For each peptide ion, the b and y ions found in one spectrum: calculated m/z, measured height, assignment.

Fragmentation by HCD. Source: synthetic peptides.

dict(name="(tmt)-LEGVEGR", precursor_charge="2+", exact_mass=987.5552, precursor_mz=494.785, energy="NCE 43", mz=[175.119,232.140,343.254,361.183,460.251,472.297,517.273,529.318,628.387,646.315,757.429], intensity=[44,100,26,7,3,27,40,74,31,17,14], ion=["y1","y2","b1","y3","y4","b2","y5","b3","b4","y6","b5"])

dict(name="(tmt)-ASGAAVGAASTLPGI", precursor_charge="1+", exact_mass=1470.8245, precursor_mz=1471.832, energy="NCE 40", mz=[286.176,301.207,388.239,445.261,516.298,587.340,686.403,743.425,814.462,885.499,972.531], intensity=[9,25,18,32,91,100,40,45,34,18,9], ion=["y3","b1","b2","b3","b4","y6","b6","b7","b8","b9","b10"])

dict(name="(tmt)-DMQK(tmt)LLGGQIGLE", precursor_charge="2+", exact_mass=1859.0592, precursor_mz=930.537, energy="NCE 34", mz=[148.060,261.145,318.166,345.197,431.250,476.238,594.365,604.296,622.875,651.386,715.416,771.958,786.436,800.468,857.010,961.554,1074.638,1187.722,1244.744,1301.765,1429.824], intensity=[4,4,2,14,2,4,25,4,12,21,100,33,2,55,15,6,6,4,3,2,3], ion=["y1","y2","y3","b1","y4","b2","b6^2","b3","b7^2","b8^2","b9^2","b10^2","y8","b11^2","b12^2","b4","b5","b6","b7","b8","b9"])

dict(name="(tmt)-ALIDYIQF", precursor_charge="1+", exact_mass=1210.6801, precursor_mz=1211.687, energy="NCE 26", mz=[294.145,301.207,414.291,527.375,642.402,805.466,911.487,918.550,1046.608], intensity=[1,6,19,29,80,75,1,100,66], ion=["y2","b1","b2","b3","b4","b5","y7","b6","b7"])

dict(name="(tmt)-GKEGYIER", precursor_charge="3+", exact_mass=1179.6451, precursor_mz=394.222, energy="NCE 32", mz=[175.119,208.147,209.126,272.668,287.192,290.658,301.179,304.162,382.711,415.287,417.246,439.253,447.738,503.774,544.329,580.309,601.351,637.330,764.414,766.373], intensity=[34,8,4,34,20,2,14,52,8,52,100,3,1,3,12,30,11,67,5,9], ion=["y1","b2^2","y3^2","b3^2","b1","y4^2","b4^2","y2","b5^2","b2","y3","b6^2","y7^2","b7^2","b3","y4","b4","y5","b5","y6"])

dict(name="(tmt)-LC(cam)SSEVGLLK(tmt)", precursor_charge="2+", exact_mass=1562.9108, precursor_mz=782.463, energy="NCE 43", mz=[343.254,376.276,489.360,503.285,590.317,602.444,659.465,677.349,758.534,806.392,887.576,905.460,962.481,974.608,1061.640,1075.566,1188.650,1221.671], intensity=[74,100,50,45,25,19,57,33,24,96,6,35,67,5,8,28,11,9], ion=["b1","y1","y2","b2","b3","y3","y4","b4","y5","b5","y6","b6","b7","y7","y8","b8","b9","y9"])

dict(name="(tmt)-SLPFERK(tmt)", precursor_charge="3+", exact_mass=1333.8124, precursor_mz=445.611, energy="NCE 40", mz=[266.692,317.202,331.213,376.276,430.286,453.274,480.279,509.816,527.339,532.377,674.407,803.450,905.541], intensity=[11,37,2,29,100,13,4,5,3,1,13,8,6], ion=["y2^2","b1","y3^2","y1","b2","y5^2","b6^2","y6^2","b3","y2","b4","b5","y5"])

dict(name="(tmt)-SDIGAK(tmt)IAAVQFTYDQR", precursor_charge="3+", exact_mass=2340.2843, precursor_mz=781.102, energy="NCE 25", mz=[175.119,303.178,317.202,418.204,432.229,515.818,545.313,572.361,602.335,607.879,643.398,682.315,692.932,756.961,829.384,830.495,881.019,955.539,957.442,1020.064,1056.511,1084.094,1127.548,1198.585], intensity=[5,100,1,1,16,10,2,10,1,11,14,1,14,12,3,6,2,5,2,30,2,1,2,1], ion=["y1","y2","b1","y3","b2","b6^2","b3","b7^2","b4","b8^2","b9^2","y5","b10^2","b11^2","y6","b12^2","b13^2","y15^2","y7","b15^2","y8","b16^2","y9","y10"])

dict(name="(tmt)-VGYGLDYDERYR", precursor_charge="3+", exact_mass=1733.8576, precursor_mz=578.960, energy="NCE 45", mz=[175.119,247.645,312.167,329.239,338.182,369.680,386.260,451.212,494.283,508.725,549.323,565.267,593.778,606.345,623.326,675.310,703.820,719.429,738.353,834.456,901.416,1112.546], intensity=[45,25,100,28,43,4,48,26,3,1,31,2,2,49,6,1,3,5,1,13,2,3], ion=["y1","y3^2","y4^2","b1","y2","y5^2","b2","y6^2","y3","y7^2","b3","y8^2","y9^2","b4","y4","y10^2","y11^2","b5","y5","b6","y6","b8"])

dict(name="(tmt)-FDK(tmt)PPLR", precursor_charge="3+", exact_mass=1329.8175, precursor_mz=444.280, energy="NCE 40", mz=[175.119,241.658,288.203,377.239,385.256,420.287,425.265,473.792,477.800,482.309,492.266,522.318,578.860,839.566,954.593], intensity=[75,1,2,14,7,39,100,15,4,28,55,2,7,1,2], ion=["y1","y4^2","y2","b1","y3","y5^2","b3^2","b4^2","y6^2","y4","b2","b5^2","b6^2","y5","y6"])

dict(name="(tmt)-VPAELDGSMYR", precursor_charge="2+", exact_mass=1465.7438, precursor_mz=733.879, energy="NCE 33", mz=[175.119,329.239,338.182,426.291,469.223,497.328,569.763,613.276,626.371,728.303,739.455,841.387,854.482,911.504,970.430,998.536,1041.467,1129.576,1138.520,1292.639], intensity=[13,100,2,1,1,3,4,58,8,3,3,7,15,1,3,4,3,3,73,2], ion=["y1","b1","y2","b2","y3","b3","y10^2","y5","b4","y6","b5","y7","b6","b7","y8","b8","y9","b9","y10","b10"])

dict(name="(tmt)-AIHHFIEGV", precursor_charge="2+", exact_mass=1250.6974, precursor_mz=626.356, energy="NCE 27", mz=[175.108,301.207,304.150,344.708,414.291,417.234,418.242,474.784,539.306,551.350,564.303,567.817,688.409,701.362,835.478,838.421,948.562], intensity=[1,2,6,48,7,6,100,75,96,31,6,36,18,9,10,1,3], ion=["y2","b1","y3","b4^2","b2","y4","b5^2","b6^2","b7^2","b3","y5","b8^2","b4","y6","b5","y7","b6"])

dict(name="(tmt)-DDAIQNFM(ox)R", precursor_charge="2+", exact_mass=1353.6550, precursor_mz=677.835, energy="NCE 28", mz=[175.119,322.154,345.197,460.224,469.223,531.261,583.266,644.345,711.324,772.404,824.408,886.447,895.445,1010.472,1033.515,1180.551], intensity=[42,3,40,100,2,23,5,46,6,26,4,20,29,7,12,4], ion=["y1","y2","b1","b2","y3","b3","y4","b4","y5","b5","y6","b6","y7","y8","b7","b8"])